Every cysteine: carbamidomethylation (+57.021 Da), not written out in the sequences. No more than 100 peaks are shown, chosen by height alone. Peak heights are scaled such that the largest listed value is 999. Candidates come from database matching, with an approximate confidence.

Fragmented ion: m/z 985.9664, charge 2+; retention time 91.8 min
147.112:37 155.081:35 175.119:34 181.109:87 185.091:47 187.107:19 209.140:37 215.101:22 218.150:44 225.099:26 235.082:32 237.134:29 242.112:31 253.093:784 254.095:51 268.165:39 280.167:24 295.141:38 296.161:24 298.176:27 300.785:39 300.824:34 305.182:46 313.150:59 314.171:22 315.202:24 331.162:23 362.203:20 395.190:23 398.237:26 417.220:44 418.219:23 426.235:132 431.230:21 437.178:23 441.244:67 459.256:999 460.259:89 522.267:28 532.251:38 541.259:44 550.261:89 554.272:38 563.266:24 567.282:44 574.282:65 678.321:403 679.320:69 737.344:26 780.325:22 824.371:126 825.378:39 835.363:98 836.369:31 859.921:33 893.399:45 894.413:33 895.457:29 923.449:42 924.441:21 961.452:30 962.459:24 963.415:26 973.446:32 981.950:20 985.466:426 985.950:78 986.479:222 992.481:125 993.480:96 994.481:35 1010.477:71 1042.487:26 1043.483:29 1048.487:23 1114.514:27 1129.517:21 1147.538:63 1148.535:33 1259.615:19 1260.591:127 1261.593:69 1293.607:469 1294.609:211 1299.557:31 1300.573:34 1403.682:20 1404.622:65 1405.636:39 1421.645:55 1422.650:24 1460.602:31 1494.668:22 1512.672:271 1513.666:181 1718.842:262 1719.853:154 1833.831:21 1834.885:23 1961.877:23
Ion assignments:
m/z 147.112: y1
m/z 155.081: internal PG
m/z 185.091: internal PS
m/z 187.107: internal SV
m/z 218.150: y2
m/z 225.099: a2
m/z 235.082: b2-18
m/z 242.112: internal PGS
m/z 253.093: b2
m/z 254.095: b2 iso1
m/z 280.167: internal PSL-18
m/z 298.176: internal PSL
m/z 305.182: y3
m/z 313.150: internal PGSA
m/z 362.203: y4
m/z 426.235: internal PSLQ
m/z 437.178: b4
m/z 441.244: y5-18
m/z 459.256: y5
m/z 460.259: y5 iso1
m/z 522.267: a5
m/z 532.251: b5-18
m/z 550.261: b5
m/z 574.282: y6
m/z 678.321: b6
m/z 679.320: b6 iso1
m/z 737.344: y7
m/z 824.371: y8
m/z 825.378: y8 iso1
m/z 859.921: y16^2+
m/z 923.449: y9
m/z 961.452: b8
m/z 962.459: b8 iso1
m/z 1010.477: y10
m/z 1048.487: b9
m/z 1147.538: b10
m/z 1148.535: b10 iso1
m/z 1293.607: y12
m/z 1294.609: y12 iso1
m/z 1494.668: b13-18
m/z 1512.672: b13
m/z 1513.666: b13 iso1
m/z 1718.842: y16
m/z 1719.853: y16 iso1
Match: HDPSLQPWSVSYDPGSAK - 0.99
Calculated monoisotopic mass: 1969.9170 Da | Precursor error: +0.6 ppm | Matched intensity: 66% | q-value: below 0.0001 | Organism: Rattus norvegicus | Observed mass: 1969.918 Da | Residues the ladder does not order: H1-D2, P3-S4, P7-W8

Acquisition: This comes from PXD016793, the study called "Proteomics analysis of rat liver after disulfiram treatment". Origin (species): Rattus norvegicus. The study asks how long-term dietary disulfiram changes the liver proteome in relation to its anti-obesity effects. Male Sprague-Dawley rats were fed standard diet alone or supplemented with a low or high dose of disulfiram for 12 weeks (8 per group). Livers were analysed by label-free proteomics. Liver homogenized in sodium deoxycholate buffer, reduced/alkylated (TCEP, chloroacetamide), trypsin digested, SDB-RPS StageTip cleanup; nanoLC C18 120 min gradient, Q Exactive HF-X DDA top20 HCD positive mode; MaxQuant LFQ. Conditions of this sample: strain: Sprague-Dawley; material: liver; treatment: disulfiram; dose: 100 mg/kg body weight; medium: standard diet; time: 12 weeks. Proteins were subjected to digestion with trypsin. The peptide ions were fragmented by HCD.